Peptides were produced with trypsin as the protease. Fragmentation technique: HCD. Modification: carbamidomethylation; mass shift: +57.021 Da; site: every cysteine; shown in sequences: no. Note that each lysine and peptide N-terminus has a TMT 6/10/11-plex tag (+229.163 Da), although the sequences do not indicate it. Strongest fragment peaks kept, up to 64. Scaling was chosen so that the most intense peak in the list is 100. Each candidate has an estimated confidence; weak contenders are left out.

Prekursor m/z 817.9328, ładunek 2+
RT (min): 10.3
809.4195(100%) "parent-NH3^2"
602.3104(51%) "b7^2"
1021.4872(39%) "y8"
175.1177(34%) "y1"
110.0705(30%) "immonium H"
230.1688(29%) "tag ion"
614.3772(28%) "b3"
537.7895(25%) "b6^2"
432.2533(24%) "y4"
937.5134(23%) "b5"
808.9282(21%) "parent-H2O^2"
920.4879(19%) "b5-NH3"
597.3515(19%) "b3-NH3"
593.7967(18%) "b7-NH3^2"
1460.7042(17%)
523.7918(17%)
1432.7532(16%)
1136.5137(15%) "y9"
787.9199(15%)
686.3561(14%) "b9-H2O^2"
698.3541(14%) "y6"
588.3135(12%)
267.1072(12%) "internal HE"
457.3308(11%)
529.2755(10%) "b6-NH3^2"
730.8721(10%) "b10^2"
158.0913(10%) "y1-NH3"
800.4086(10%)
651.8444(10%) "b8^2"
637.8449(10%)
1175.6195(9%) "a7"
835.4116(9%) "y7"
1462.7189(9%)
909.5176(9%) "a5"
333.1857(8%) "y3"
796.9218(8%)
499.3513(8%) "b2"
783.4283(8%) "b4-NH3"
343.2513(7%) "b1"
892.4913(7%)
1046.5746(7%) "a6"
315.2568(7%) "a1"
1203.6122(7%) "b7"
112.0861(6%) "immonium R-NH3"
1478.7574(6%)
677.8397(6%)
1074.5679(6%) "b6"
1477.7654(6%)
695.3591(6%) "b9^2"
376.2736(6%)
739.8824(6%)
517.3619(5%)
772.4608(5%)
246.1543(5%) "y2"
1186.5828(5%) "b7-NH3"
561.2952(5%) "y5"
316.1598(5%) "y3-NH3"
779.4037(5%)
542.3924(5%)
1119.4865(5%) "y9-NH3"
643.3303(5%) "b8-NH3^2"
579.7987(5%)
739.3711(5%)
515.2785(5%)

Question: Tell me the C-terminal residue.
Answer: R, that is, arginine.

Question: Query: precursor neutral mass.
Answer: It is 1633.851 Da, since (m/z − 1.00728) × 2 gives that value.

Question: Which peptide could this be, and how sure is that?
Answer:
1. LRDWHHEVSAR, probability 99%

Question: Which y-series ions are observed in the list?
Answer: y1, y2, y3, y4, y5, y6, y7, y8 and y9.

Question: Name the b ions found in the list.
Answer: b1, b2, b3, b5, b6, b7, b8, b9 and b10.

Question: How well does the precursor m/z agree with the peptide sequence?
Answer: m/z (calc) = 817.9393; error = -7.9 ppm.